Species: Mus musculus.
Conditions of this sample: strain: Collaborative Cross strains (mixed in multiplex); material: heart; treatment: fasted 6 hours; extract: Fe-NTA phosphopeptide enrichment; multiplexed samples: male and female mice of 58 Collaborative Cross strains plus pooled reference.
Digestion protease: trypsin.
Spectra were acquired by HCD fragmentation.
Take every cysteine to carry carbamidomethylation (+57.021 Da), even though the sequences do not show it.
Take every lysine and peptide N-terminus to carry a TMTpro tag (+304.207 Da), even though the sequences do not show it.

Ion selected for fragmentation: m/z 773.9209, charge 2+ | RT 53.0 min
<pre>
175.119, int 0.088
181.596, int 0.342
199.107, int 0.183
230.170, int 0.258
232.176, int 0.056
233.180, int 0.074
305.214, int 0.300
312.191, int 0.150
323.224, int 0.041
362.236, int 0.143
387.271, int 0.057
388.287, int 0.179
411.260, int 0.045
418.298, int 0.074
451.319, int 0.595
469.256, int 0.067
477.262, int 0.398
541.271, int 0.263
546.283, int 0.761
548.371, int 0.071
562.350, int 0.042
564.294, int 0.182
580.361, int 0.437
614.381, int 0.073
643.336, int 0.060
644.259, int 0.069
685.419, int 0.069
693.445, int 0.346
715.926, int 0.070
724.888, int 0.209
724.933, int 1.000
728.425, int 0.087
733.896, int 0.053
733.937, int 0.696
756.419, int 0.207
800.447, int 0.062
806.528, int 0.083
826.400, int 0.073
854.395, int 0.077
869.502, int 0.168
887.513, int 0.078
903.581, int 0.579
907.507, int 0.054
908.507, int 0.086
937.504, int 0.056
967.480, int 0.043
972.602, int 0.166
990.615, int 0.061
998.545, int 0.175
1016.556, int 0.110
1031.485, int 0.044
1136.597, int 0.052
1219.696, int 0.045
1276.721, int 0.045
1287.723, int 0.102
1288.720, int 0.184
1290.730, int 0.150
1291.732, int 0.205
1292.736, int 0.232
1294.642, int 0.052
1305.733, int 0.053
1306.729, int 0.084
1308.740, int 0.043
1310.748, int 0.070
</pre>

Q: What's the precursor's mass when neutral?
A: 1545.827 Da, from (m/z − 1.00728) × 2.

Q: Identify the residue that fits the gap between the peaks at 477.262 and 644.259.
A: Gap 166.997: serine (S) with phosphorylation, residue mass 166.998.

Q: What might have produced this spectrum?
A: GDS[+79.9663]PIIEK (confidence 99%)

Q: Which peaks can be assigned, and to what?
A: 451.319: y1 | 580.361: y2 | 693.445: y3 | 806.528: y4 | 903.581: y5 | 362.236: b1 | 477.262: b2 | 644.259: b3 | 854.395: b5 | 967.480: b6 | 562.350: y2-H2O | 972.602: y6-H3PO4 | 546.283: b3-H3PO4 | 643.336: b4-H3PO4 | 756.419: b5-H3PO4 | 869.502: b6-H3PO4 | 998.545: b7-H3PO4 | 826.400: a5 | 724.933: precursor-H3PO4^2+ | 305.214: intact tag

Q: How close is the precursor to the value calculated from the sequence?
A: theoretical_mz=773.9223; error=-1.8 ppm.

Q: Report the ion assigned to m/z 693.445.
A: You are looking at y3 at m/z 693.445, which corresponds to the last 3 residues (IEK), charge 1+.